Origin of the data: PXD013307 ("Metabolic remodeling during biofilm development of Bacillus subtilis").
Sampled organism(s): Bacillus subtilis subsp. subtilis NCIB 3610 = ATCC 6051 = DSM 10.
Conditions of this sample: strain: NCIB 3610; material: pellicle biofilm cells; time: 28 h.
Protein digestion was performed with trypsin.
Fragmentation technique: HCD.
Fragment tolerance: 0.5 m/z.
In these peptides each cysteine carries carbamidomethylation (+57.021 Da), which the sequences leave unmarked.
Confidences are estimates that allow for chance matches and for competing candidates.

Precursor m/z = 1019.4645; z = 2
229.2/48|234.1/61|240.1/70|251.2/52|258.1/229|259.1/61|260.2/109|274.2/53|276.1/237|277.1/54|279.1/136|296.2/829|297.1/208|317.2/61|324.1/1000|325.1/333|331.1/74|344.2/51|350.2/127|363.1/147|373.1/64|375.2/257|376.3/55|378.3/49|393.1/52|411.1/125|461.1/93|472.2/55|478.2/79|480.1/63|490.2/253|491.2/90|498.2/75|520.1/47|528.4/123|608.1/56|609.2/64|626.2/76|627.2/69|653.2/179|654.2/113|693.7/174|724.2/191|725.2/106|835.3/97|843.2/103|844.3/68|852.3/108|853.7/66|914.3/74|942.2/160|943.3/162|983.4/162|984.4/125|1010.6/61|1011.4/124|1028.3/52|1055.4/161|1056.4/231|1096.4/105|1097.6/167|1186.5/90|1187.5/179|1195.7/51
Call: HWSSQGCVLMQAYDVEK (0.99)
Modifications: only the fixed ones
Formula: C88H132N24O28S2
Bonds covered: 13 of 16
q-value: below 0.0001
Protein match: Glycine--tRNA ligase alpha subunit (glyQ, P54380)
Protein positions: 13-29
Residues whose order the peaks leave open: H1-W2, G6-C7, E16-K17
What each peak is:
229.2/48 "unassigned"|234.1/61 "unassigned"|240.1/70 "unassigned"|251.2/52 "unassigned"|258.1/229 "y2-H2O"|259.1/61 "unassigned"|260.2/109 "unassigned"|274.2/53 "unassigned"|276.1/237 "y2"|277.1/54 "unassigned"|279.1/136 "unassigned"|296.2/829 "a2"|297.1/208 "unassigned"|317.2/61 "unassigned"|324.1/1000 "b2"|325.1/333 "unassigned"|331.1/74 "unassigned"|344.2/51 "unassigned"|350.2/127 "unassigned"|363.1/147 "unassigned"|373.1/64 "unassigned"|375.2/257 "y3"|376.3/55 "y3 13C"|378.3/49 "unassigned"|393.1/52 "b3-H2O"|411.1/125 "b3"|461.1/93 "unassigned"|472.2/55 "y4-H2O"|478.2/79 "unassigned"|480.1/63 "b4-H2O"|490.2/253 "y4"|491.2/90 "y4 13C"|498.2/75 "b4"|520.1/47 "unassigned"|528.4/123 "b9++"|608.1/56 "b5-H2O"|609.2/64 "b5-NH3"|626.2/76 "b5"|627.2/69 "unassigned"|653.2/179 "y5"|654.2/113 "unassigned"|693.7/174 "unassigned"|724.2/191 "y6"|725.2/106 "y6 13C"|835.3/97 "y7-NH3"|843.2/103 "b7"|844.3/68 "b7 13C"|852.3/108 "y7"|853.7/66 "unassigned"|914.3/74 "a8"|942.2/160 "b8 or y16-H2O++"|943.3/162 "unassigned"|983.4/162 "y8"|984.4/125 "y8 13C"|1010.6/61 "precursor-H2O++"|1011.4/124 "unassigned"|1028.3/52 "unassigned"|1055.4/161 "b9"|1056.4/231 "unassigned"|1096.4/105 "y9"|1097.6/167 "unassigned"|1186.5/90 "b10"|1187.5/179 "unassigned"|1195.7/51 "y10"